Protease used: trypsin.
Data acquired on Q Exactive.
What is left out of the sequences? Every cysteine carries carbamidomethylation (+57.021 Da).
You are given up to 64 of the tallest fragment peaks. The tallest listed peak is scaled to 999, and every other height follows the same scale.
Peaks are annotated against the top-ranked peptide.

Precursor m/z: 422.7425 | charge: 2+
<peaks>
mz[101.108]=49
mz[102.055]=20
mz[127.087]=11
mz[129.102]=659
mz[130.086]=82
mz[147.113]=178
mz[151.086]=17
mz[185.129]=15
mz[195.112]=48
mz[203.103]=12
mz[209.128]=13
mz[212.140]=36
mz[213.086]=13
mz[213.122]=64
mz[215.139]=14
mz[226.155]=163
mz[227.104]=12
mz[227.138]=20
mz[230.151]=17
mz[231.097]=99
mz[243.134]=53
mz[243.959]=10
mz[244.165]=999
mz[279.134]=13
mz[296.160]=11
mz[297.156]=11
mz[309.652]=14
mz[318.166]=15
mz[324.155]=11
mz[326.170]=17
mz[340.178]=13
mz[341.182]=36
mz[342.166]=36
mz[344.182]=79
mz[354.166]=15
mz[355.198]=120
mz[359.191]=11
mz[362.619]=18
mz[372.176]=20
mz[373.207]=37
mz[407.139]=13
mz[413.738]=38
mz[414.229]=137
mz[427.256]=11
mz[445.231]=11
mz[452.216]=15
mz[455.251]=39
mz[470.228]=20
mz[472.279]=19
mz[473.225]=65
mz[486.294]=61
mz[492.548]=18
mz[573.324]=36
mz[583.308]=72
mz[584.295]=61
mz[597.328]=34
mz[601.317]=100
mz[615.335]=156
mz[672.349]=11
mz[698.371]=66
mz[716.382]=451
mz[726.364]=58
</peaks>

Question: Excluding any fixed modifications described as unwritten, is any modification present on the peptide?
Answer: No modification to report.

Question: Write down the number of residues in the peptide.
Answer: Peptide length = 7 residues.

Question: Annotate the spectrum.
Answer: y1 = 147.113 | y2 = 244.165 | y3 = 373.207 | y4 = 486.294 | y5 = 615.335 | y6 = 716.382 | b2 = 230.151 | b3 = 359.191 | b4 = 472.279 | b5 = 601.317 | b6 = 698.371 | y1-H2O = 129.102 | y1-NH3 = 130.086 | y2-H2O = 226.155 | y2-NH3 = 227.138 | y3-H2O = 355.198 | y5-H2O = 597.328 | b2-H2O = 212.140 | b2-NH3 = 213.122 | b3-H2O = 341.182 | b3-NH3 = 342.166 | b4-NH3 = 455.251 | b5-H2O = 583.308 | b5-NH3 = 584.295 | a1 = 101.108 | a5 = 573.324 | precursor-H2O²⁺ = 413.738 | precursor-NH3²⁺ = 414.229 | internal TE-CO = 203.103 | internal TE-H2O = 213.086 | internal EL-CO = 215.139 | internal EP = 227.104 | internal TE = 231.097 | internal EL = 243.134 | internal TEL-H2O = 326.170 | internal TEL = 344.182 | internal ELE-H2O = 354.166 | internal ELE = 372.176 | internal TELE = 473.225 | Imm-E = 102.055

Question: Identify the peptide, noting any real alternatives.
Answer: KTELEPK
How sure: near certain, 99%

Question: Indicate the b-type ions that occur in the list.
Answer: b2, b3, b4, b5 and b6.

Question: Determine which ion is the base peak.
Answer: The identity of the m/z 244.165 peak is y2: the last 2 residues (PK), charge 1+.

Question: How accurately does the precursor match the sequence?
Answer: With a calculated m/z of 422.7424, the error comes to +0.3 ppm.